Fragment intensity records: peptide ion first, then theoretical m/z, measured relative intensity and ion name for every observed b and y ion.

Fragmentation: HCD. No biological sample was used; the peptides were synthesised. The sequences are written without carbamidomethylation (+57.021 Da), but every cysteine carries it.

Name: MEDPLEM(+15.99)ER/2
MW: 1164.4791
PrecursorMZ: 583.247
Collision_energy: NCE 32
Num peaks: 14
175.119 120 y1
261.090 460 b2
304.162 50 y2
347.165 30 y5++
376.117 320 b3
395.692 599 y6++
451.197 140 y3
453.205 110 y7++
473.170 10 b4
580.240 280 y4
693.324 200 y5
790.376 999 y6
905.403 450 y7
1034.446 140 y8

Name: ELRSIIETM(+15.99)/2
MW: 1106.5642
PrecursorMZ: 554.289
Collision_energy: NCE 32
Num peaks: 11
166.053 999 y1
243.134 20 b2
267.101 430 y2
396.144 10 y3
399.235 50 b3
486.267 30 b4
599.351 190 b5
712.435 350 b6
841.478 589 b7
865.445 20 y7
942.525 190 b8

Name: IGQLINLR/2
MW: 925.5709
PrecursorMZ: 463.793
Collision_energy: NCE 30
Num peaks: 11
171.113 130 b2
175.119 90 y1
258.169 30 y4++
288.203 60 y2
299.171 320 b3
402.246 260 y3
412.255 50 b4
515.330 529 y4
628.414 609 y5
756.473 210 y6
813.494 999 y7

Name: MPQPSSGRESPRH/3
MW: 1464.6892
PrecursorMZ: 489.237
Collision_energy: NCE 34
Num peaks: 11
156.077 210 y1
229.101 20 b2
357.159 50 b3
409.231 20 y3
463.234 30 y8++
496.263 30 y4
506.750 70 y9++
555.276 999 y10++
619.305 200 y11++
625.305 10 y5
667.832 390 y12++

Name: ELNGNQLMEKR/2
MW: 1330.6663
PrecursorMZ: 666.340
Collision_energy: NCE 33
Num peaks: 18
175.119 890 y1
243.134 329 b2
303.214 835 y2
357.177 82 b3
402.723 55 y6++
432.257 534 y3
459.745 82 y7++
488.256 397 y8++
545.277 999 y9++
563.297 780 y4
601.819 192 y10++
656.300 55 b6
676.381 780 y5
769.384 68 b7
804.440 465 y6
918.483 356 y7
975.504 890 y8
1089.547 821 y9

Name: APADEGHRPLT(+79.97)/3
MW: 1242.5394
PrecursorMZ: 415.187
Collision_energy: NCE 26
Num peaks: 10
169.097 566 b2
200.032 100 y1
380.679 100 y6++
410.169 266 y3
445.200 200 y7++
502.714 300 y8++
538.232 999 y9++
566.270 200 y4
586.758 899 y10++
889.393 100 y7